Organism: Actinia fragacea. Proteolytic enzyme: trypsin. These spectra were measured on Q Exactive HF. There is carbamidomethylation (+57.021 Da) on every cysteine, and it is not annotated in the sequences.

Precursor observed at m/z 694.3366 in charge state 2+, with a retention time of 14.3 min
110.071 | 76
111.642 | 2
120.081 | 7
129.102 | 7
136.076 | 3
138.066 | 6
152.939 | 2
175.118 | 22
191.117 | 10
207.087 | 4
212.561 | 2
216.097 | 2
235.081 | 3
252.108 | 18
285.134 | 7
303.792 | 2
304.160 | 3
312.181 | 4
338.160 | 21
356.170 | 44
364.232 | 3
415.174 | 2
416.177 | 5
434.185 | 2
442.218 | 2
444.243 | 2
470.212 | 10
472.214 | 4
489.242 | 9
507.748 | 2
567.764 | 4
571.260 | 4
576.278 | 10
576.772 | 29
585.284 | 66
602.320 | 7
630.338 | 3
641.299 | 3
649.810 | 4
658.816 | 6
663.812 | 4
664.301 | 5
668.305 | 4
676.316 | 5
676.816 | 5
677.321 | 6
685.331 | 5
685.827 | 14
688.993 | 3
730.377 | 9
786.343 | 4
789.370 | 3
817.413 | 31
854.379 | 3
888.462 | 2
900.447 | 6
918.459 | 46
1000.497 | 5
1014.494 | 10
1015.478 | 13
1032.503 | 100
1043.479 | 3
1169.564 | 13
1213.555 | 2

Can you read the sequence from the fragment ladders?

The neutral mass calculated from the precursor m/z 694.3366 and charge 2+ is 1386.659 Da.

y ladder from the C-terminus, baseline water + proton = 19.018:
y1 175.118: +156.100 = R
y2 304.160: +129.042 = E
y4 489.242: +185.082 = a mass that would fit A + N, or G + Q
y5 602.320: +113.078 = L/I
y6 730.377: +128.057 = Q
y7 817.413: +87.036 = S
y8 918.459: +101.046 = T
y9 1032.503: +114.044 = N
y10 1169.564: +137.061 = H
The last y ion falls 218.10 short of MH+, which corresponds to a mass that would fit A + F

The b ladder begins at 1.007 (a proton) and is read from the N-terminus:
b ion 356.170: +355.163 = unidentified residues
b ion 470.212: +114.042 = N
b ion 571.260: +101.048 = T
b ion 786.343: +215.083 = a mass that would fit N + T, or Q + S
b ion 1213.555: +427.212 = unidentified residues
Delta (MH+ - H2O - last b): 156.10 = R

Together the steps give [218.10]HNTSQL[185.082]ER, with each open stretch written as its mass. L = Leu or Ile.

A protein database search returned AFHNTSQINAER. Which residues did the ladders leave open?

218.10 Da is AF, whose residues add up to 218.106.
185.082 Da is NA, whose residues add up to 185.080.
The whole peptide comes to 1386.664 Da, against 1386.659 measured.

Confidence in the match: 99%
Ion assignments: 1032.503 = y9 | 110.071 = imm(H) | 585.284 = y10 2+ | 918.459 = y8 | 356.170 = b3 | 817.413 = y7 | 576.772 = y10-NH3 2+ | 175.118 = y1 | 338.160 = b3-H2O | 252.108 = internal HN | 685.827 = precursor-NH3 2+ | 1015.478 = y9-NH3 | 1169.564 = y10 | 1014.494 = y9-H2O | 191.117 = a2 | 470.212 = b4 | 576.278 = y10-H2O 2+ | 489.242 = y4 | 730.377 = y6 | 602.320 = y5 | 120.081 = imm(F) | 285.134 = internal FH | 658.816 = y11 2+ | 900.447 = y8-H2O | 685.331 = precursor-H2O 2+ | 571.260 = b5 | 786.343 = b7 | 472.214 = y4-NH3 | 649.810 = y11-H2O 2+ | 304.160 = y2 | 442.218 = a4 | 507.748 = y9-H2O 2+ | 1213.555 = b11 | 216.097 = internal NT